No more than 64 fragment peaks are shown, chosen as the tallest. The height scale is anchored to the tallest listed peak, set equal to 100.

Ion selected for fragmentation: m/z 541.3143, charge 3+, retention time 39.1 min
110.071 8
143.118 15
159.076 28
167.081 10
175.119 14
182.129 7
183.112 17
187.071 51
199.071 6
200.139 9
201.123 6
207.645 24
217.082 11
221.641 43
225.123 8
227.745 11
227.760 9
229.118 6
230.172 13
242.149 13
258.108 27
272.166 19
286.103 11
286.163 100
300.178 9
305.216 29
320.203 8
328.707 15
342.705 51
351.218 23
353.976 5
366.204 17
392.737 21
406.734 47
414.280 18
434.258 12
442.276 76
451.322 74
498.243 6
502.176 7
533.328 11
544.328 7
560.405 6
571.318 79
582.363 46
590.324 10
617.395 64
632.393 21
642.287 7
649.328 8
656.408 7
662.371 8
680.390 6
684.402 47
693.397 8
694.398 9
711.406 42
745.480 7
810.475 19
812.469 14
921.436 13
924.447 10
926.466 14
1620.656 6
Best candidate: [+304.2071]-HELQVEMK[+304.2071] (0.99)
PTMs: a TMTpro tag on the N-terminus and a TMTpro tag on K8
Calculated monoisotopic mass: 1620.9155 Da
Mass error: +3.5 ppm
Source protein: Protein diaphanous homolog 1 (DIAPH1, O60610)
Protein positions: 496-503
Precursor neutral mass: 1620.921 Da
Fragment annotation: 110.071 = imm. H; 201.123 = internal VE-CO; 221.641 = b_1++; 229.118 = internal VE; 242.149 = internal LQ; 286.163 = b_2++; 305.216 = intact tag; 342.705 = b_3++; 406.734 = b_4++; 414.280 = a_1; 442.276 = b_1; 451.322 = y_1; 571.318 = b_2; 582.363 = y_2; 656.408 = a_3; 684.402 = b_3; 693.397 = y_3-H2O; 711.406 = y_3; 810.475 = y_4; 812.469 = b_4

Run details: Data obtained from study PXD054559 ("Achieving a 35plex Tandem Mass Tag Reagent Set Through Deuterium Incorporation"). organism=Homo sapiens. Experimental condition: material: cells. The digestion used trypsin. MS/MS fragmentation: HCD.